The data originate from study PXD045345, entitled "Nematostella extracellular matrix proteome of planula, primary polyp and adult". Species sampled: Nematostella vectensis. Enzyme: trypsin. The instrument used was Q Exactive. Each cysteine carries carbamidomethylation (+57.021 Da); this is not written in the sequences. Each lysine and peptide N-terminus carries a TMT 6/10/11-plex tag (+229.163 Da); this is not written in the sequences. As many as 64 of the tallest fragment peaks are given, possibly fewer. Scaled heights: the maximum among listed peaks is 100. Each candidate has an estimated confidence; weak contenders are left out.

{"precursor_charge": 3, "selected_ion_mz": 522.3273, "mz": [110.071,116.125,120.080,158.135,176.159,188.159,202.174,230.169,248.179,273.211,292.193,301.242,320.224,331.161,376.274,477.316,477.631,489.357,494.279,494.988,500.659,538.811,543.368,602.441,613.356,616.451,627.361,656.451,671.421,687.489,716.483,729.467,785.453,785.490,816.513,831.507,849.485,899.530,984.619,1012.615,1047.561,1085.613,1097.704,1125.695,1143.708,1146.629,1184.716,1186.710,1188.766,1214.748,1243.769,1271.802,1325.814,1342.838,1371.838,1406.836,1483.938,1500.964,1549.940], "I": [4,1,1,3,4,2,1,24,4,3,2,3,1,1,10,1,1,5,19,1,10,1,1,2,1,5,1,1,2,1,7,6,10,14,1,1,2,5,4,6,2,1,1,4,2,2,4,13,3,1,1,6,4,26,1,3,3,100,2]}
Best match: M[Oxidation]KDNLIK
Probability: 0.90
Mods: oxidation on M1
Intensity explained: 24%
Backbone bonds with an ion: 6 of 6
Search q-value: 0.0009
From protein: VWFA domain-containing protein (NEMVEDRAFT_v1g207953, A7S7E3)
Residues: 3103-3109
Taxon: Nematostella vectensis
Interpreted peaks:
376.274  y1
489.357  y2
602.441  y3
716.483  y4
831.507  y5
1188.766  y6
849.485  b3
538.811  b5^2
785.490  b3-CH4SO
899.530  b4-CH4SO
1012.615  b5-CH4SO
1125.695  b6-CH4SO
230.169  intact tag